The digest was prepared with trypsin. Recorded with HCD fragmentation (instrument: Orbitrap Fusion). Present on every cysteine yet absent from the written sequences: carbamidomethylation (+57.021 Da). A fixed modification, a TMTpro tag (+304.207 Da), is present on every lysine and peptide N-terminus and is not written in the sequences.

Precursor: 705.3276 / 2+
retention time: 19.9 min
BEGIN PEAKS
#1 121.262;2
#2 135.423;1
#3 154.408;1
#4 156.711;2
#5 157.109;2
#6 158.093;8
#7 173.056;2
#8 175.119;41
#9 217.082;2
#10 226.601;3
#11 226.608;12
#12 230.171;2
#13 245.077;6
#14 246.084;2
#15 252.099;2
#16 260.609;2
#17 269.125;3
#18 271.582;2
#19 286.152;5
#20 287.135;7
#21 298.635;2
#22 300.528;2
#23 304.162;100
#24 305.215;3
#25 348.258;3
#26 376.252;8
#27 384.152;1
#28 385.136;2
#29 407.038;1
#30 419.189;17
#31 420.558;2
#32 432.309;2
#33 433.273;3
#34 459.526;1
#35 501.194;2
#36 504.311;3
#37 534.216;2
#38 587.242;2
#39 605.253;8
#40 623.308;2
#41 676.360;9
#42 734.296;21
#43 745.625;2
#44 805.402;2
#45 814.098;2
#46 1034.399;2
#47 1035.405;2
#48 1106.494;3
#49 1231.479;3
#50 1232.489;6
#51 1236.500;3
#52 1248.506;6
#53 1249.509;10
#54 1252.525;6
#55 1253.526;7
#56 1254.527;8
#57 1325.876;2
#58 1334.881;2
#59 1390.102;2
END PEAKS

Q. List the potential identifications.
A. AGAGDEADDER (high)

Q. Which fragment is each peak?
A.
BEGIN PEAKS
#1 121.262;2 ?
#2 135.423;1 ?
#3 154.408;1 ?
#4 156.711;2 ?
#5 157.109;2 y1-H2O
#6 158.093;8 y1-NH3
#7 173.056;2 internal-GD
#8 175.119;41 y1
#9 217.082;2 internal-DE-CO
#10 226.601;3 ?
#11 226.608;12 ?
#12 230.171;2 ?
#13 245.077;6 internal-DE
#14 246.084;2 ?
#15 252.099;2 ?
#16 260.609;2 ?
#17 269.125;3 ?
#18 271.582;2 ?
#19 286.152;5 y2-H2O
#20 287.135;7 y2-NH3
#21 298.635;2 ?
#22 300.528;2 ?
#23 304.162;100 y2
#24 305.215;3 intact tag
#25 348.258;3 a1
#26 376.252;8 b1
#27 384.152;1 ?
#28 385.136;2 ?
#29 407.038;1 ?
#30 419.189;17 y3
#31 420.558;2 ?
#32 432.309;2 ?
#33 433.273;3 b2
#34 459.526;1 ?
#35 501.194;2 ?
#36 504.311;3 b3
#37 534.216;2 y4
#38 587.242;2 y5-H2O
#39 605.253;8 y5
#40 623.308;2 ?
#41 676.360;9 b5
#42 734.296;21 y6
#43 745.625;2 ?
#44 805.402;2 b6
#45 814.098;2 ?
#46 1034.399;2 y10
#47 1035.405;2 y10 M+1
#48 1106.494;3 b9
#49 1231.479;3 ?
#50 1232.489;6 ?
#51 1236.500;3 ?
#52 1248.506;6 ?
#53 1249.509;10 ?
#54 1252.525;6 ?
#55 1253.526;7 ?
#56 1254.527;8 ?
#57 1325.876;2 ?
#58 1334.881;2 ?
#59 1390.102;2 ?
END PEAKS

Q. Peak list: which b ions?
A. b1, b2, b3, b5, b6 and b9.

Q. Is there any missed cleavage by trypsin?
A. No site was missed.

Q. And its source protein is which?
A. Rho GTPase activating protein 23 (Arhgap23, F1M2D4), residues 1291 to 1301; it is shared, with other genes numbering 1.